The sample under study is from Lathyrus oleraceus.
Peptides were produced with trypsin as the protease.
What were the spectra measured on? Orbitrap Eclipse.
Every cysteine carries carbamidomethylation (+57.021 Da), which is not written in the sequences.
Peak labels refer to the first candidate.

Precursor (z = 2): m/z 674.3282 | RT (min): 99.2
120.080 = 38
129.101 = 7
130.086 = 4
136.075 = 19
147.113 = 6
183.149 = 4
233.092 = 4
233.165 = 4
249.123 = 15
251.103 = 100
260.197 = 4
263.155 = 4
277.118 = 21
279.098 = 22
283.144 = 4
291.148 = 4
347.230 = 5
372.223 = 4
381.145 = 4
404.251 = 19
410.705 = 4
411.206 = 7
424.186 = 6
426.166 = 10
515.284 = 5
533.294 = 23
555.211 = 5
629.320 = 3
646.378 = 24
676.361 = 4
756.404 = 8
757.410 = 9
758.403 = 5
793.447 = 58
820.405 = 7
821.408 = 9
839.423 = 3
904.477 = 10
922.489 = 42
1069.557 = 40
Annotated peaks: 147.113 y(1) +K; 260.197 y(2) +L; 347.230 y(3) +S; 404.251 y(4) +G; 533.294 y(5) +E; 646.378 y(6) +I; 793.447 y(7) +F; 922.489 y(8) +E; 1069.557 y(9) +F; 279.098 b(2) +DY; 426.166 b(3) +F; 555.211 b(4) +E; 129.101 y(1)-H2O; 130.086 y(1)-NH3; 515.284 y(5)-H2O; 904.477 y(8)-H2O; 251.103 a(2); 249.123 internal FE-CO; 277.118 internal FE; 424.186 internal FEF; 120.080 imm(F); 136.075 imm(Y)
Peptide: DYFEFIEGSLK (confidence 99%)
Precursor error: +1.8 ppm
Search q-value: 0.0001
Protein: Uncharacterized protein (KIW84_065769, A0A9D4WI43)
Observed mass: 1346.642 Da
Order taken from the database: D1-Y2